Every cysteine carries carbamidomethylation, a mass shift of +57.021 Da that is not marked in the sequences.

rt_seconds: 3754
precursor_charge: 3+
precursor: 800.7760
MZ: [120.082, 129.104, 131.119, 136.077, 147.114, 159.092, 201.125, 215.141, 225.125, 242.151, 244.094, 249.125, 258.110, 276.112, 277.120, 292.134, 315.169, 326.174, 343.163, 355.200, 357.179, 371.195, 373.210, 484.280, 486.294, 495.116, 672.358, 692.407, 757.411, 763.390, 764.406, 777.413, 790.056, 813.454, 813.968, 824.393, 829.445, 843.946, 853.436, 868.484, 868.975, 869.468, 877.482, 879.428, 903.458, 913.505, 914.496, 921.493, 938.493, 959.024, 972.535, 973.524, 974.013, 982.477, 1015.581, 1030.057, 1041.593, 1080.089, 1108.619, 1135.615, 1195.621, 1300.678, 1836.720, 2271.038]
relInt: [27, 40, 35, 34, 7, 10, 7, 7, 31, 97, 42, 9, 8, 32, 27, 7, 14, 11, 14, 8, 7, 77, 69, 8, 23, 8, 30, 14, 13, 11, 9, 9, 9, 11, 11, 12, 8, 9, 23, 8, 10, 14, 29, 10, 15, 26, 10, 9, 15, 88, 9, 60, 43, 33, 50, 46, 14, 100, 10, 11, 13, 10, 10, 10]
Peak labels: 129.104 y1-H2O, 136.077 Imm-Y, 147.114 y1, 215.141 internal-LT, 225.125 b2-NH3, 242.151 b2, 258.110 internal-QE, 355.200 y3-H2O, 357.179 internal-AVGE, 371.195 b3, 373.210 y3, 484.280 b4, 486.294 y4, 672.358 y6, 692.407 y13++, 813.454 y15++, 868.484 y16-H2O++, 868.975 y16-NH3++, 877.482 y16++, 913.505 y9, 959.024 y17++, 1015.581 y18++, 1041.593 y10, 1080.089 y19++, 1135.615 y20-NH3++
Best candidate: LQEIYQELTQLKAAVGELPEK
Probability correct: 99%
Next best: n/a
Modified residues: none | Formula: C108H178N26O35 | Calculated mass: 2399.2948 Da | Intensity explained: 55% | Bond coverage: 12 of 20 | Order not fixed by the main ion series: L1-Q2, E7-L8, T9-L11, A13-V15, G16-E17, P19-E20

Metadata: Organism(s): Homo sapiens. Protein digestion was performed with trypsin. Spectra were acquired by HCD fragmentation.